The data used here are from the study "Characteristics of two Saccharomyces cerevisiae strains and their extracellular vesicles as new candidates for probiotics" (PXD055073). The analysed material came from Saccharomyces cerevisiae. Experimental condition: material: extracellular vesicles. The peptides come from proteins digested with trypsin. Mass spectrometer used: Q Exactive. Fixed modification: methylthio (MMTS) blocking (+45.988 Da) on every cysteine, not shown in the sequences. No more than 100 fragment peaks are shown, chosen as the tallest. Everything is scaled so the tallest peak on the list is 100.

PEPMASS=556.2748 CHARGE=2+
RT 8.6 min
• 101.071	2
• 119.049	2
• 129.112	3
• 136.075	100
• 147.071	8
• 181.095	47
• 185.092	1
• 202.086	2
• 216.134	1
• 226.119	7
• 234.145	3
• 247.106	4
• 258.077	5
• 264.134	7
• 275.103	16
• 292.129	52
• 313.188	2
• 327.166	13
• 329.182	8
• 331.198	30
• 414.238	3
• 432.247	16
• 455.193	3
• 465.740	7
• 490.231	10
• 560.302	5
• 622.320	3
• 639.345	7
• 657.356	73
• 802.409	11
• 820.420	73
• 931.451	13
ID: YQYPQTPSK 99%
Elemental formula: C51H74N12O16
Bond coverage: 6 of 8
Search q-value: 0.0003
Precursor neutral mass: 1110.535 Da
Peak annotations: 234.145 [y2], 331.198 [y3], 432.247 [y4], 560.302 [y5], 657.356 [y6], 329.182 [y6 2+], 820.420 [y7], 292.129 [b2], 455.193 [b3], 216.134 [y2-H2O], 313.188 [y3-H2O], 414.238 [y4-H2O], 639.345 [y6-H2O], 802.409 [y7-H2O], 931.451 [y8-NH3], 465.740 [y8-H2O 2+], 275.103 [b2-NH3], 264.134 [a2], 185.092 [PS internal], 226.119 [PQ internal], 327.166 [PQT internal], 490.231 [YPQT internal], 101.071 [Imm-Q], 136.075 [Imm-Y]